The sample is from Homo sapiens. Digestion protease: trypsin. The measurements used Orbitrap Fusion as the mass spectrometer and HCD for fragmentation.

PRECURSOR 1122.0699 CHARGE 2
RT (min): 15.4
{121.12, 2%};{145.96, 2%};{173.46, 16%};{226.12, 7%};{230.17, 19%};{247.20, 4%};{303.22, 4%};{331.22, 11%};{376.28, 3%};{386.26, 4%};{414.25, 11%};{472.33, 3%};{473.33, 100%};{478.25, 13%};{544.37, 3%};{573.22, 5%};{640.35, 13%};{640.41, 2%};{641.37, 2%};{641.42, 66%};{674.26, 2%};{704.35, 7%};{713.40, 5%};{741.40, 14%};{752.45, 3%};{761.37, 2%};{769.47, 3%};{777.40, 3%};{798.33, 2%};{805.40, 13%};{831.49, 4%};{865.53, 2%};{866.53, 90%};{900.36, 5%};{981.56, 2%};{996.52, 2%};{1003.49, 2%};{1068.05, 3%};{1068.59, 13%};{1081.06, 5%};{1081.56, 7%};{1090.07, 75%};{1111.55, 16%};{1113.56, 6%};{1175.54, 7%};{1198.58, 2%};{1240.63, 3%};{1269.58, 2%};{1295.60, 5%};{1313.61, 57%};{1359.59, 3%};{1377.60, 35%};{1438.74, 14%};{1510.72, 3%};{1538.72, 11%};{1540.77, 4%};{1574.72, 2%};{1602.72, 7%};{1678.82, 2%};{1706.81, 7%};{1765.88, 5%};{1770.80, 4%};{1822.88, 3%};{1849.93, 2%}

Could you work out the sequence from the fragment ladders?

For precursor m/z 1122.0699 and charge 2+: neutral mass 2242.125 Da.

The y ladder begins at 19.018 (water plus a proton) and is read from the C-terminus:
y1 376.28: +357.26 = K(+229.16)
y2 473.33: +97.05 = P
y3 544.37: +71.04 = A
y4 641.42: +97.05 = P
y5 769.47: +128.05 = Q
y6 866.53: +97.06 = P
y7 981.56: +115.03 = D
y8 1068.59: +87.03 = S
y10 1240.63: +172.04 = a gap consistent with D + G
y12 1438.74: +198.11 = a gap consistent with P + T
y? 1765.88: +327.14 = a stretch of undetermined residues
Gap from the last y ion to MH+: 477.25 = a gap consistent with M(+15.99) + T, after taking off the terminal +229.16

We read the b series from the N-terminus, starting from a proton (1.007):
b1 331.22: +330.21 = T with the terminal +229.16
b2 478.25: +147.03 = M(+15.99)
b4 704.35: +226.10 = a gap consistent with E + P
b5 805.40: +101.05 = T
b7 1003.49: +198.09 = a gap consistent with P + T
b9 1175.54: +172.05 = a gap consistent with D + G
b11 1377.60: +202.06 = a gap consistent with A + M, or D + S
b13 1602.72: +225.12 = a gap consistent with P + Q
b15 1770.80: +168.08 = a gap consistent with A + P
Difference between MH+ less water and the last b ion: 454.32 = a gap consistent with K(+229.16) + P

Reading, N- to C-terminus: (+229.16)-TM(+15.99)[226.10 Da]T[198.09 Da][172.05 Da]SDPQPAPK(+229.16) (unresolved stretches are given as masses).

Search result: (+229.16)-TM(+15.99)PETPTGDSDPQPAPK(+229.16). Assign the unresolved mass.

- PE: calculated 226.095, observed 226.10
- PT: calculated 198.100, observed 198.09
- GD: calculated 172.048, observed 172.05
Its calculated mass is 2242.119 Da, and the precursor gives 2242.125.

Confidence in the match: confident
Peaks accounted for: 473.33 (y2) | 866.53 (y6) | 1090.07 (precursor-CH4SO^2) | 641.42 (y4) | 1313.61 (b11-CH4SO) | 1377.60 (b11) | 230.17 (intact tag) | 1111.55 (b9-CH4SO) | 741.40 (b5-CH4SO) | 1438.74 (y12) | 805.40 (b5) | 640.35 (b4-CH4SO) | 478.25 (b2) | 1068.59 (y8) | 414.25 (b2-CH4SO) | 1538.72 (b13-CH4SO) | 331.22 (b1) | 1706.81 (b15-CH4SO) | 1602.72 (b13) | 1175.54 (b9) | 226.12 (int PQ) | 704.35 (b4) | 1113.56 (precursor-NH3^2) | 1765.88 (y15) | 573.22 (int PTGDSD) | 303.22 (a1) | 1770.80 (b15) | 376.28 (y1) | 777.40 (a5) | 544.37 (y3) | 769.47 (y5) | 752.45 (y5-NH3) | 1359.59 (b11-H2O) | 1240.63 (y10) | 981.56 (y7) | 1198.58 (b10-CH4SO) | 1003.49 (b7) | 1574.72 (a13) | 996.52 (b8-CH4SO)